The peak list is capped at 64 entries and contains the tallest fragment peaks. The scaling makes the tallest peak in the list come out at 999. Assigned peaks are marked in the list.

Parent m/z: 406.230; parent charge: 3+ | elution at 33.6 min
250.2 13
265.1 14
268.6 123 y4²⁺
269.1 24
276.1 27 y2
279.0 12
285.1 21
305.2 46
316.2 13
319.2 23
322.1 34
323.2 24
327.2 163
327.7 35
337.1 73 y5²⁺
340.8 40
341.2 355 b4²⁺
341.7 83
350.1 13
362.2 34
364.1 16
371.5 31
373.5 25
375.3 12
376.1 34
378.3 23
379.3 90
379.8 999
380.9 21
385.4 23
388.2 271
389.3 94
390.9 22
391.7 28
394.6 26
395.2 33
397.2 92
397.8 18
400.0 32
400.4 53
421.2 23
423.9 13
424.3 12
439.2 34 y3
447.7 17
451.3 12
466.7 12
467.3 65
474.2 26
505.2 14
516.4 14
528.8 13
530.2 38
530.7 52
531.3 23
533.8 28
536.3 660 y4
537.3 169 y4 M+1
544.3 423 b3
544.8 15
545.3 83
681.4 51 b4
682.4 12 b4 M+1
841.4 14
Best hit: [+304.2071]-APAHPYTR
Assignment confidence: 0.95
Other contenders: n/a
Chemical formula: C49[13C]7H86N14[15N]2O14; Calculated monoisotopic mass: 1215.6685 Da; Matched intensity: 39%; Bond coverage: 4 of 7; Measured neutral mass: 1215.668 Da

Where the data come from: This one is from Streptomyces formicae. Sample details: material: whole-cell biomass; medium: SFM agar; time: 5 days growth. The proteins were cleaved with trypsin. For these measurements the instrument was Orbitrap Eclipse and fragmentation was done by CID. Fragment masses are of low resolution, good to about 0.5 m/z.